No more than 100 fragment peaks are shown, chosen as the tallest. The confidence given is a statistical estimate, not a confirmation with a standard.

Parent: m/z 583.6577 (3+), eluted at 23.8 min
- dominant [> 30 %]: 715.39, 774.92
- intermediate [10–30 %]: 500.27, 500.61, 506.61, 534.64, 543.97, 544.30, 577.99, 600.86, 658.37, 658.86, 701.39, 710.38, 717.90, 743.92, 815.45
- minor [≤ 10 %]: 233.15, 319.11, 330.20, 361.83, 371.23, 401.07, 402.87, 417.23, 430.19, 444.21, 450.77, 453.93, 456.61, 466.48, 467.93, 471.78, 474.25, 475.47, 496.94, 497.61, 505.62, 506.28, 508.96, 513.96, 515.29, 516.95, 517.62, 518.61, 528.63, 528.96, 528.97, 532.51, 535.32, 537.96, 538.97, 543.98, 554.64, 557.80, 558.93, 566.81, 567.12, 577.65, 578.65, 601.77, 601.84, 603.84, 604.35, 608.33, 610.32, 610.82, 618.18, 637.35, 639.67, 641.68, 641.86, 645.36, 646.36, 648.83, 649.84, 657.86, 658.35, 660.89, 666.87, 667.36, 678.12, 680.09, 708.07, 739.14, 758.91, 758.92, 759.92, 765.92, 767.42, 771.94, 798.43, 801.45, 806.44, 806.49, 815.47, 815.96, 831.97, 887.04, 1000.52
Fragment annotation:
mz,ion
233.15,y2
330.20,y3
417.23,y4
603.84,y10++
717.90,y12++
774.92,y13++
516.95,y13+++
554.64,y14+++
430.19,b4
666.87,b11++
710.38,b12++
758.91,b13++
815.45,b14++
765.92,y13-H2O++
657.86,b11-H2O++
658.35,b11-NH3++
806.44,b14-H2O++
577.65,precursor-H2O+++
577.99,precursor-NH3+++
444.21,internal NDIT
515.29,internal TKRE
604.35,y10++ 13C
Rank 1: SLNDITKREKFSPLT
Match confidence: 99%
Mods: none
Formula: C77H129N21O25
Monoisotopic mass: 1747.9468 Da
Matched intensity: 35%
Bond coverage: 9 of 14
Neutral mass: 1747.951 Da
Residues the ladder does not order: T6-F11

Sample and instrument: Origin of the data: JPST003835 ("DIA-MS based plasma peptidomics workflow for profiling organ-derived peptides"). The sample under study is from Mus musculus. Sample details: material: kidney; extract: endogenous peptide extract. The experiment did not involve protease digestion of the sample. Data were collected on timsTOF HT.